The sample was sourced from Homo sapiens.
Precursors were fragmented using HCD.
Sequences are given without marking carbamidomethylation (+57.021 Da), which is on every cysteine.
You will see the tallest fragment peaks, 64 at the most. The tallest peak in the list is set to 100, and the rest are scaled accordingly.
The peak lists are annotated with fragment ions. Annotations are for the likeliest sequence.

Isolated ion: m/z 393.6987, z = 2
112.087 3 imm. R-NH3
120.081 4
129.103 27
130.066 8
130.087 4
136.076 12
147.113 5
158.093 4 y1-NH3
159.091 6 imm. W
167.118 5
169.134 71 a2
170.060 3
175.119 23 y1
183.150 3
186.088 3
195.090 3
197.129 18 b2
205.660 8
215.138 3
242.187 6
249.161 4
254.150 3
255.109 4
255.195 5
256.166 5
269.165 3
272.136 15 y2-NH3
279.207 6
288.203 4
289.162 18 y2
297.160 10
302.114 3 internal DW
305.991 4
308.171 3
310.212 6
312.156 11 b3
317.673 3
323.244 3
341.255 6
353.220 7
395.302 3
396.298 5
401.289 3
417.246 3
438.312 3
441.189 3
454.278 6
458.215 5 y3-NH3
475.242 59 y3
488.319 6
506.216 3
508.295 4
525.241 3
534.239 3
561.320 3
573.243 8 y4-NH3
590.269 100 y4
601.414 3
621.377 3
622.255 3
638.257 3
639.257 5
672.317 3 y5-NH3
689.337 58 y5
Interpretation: PVDWNR (prob. 99%)
PTMs: none
Molecular formula: C35H51N11O10
Theoretical neutral mass: 785.3820 Da
Mass error: +1.0 ppm
Explained intensity: 63%
Bonds covered: 5 of 5
Source protein: Plastin-2 (LCP1, P13796)
Precursor neutral mass: 785.383 Da
Residues the ladder does not order: none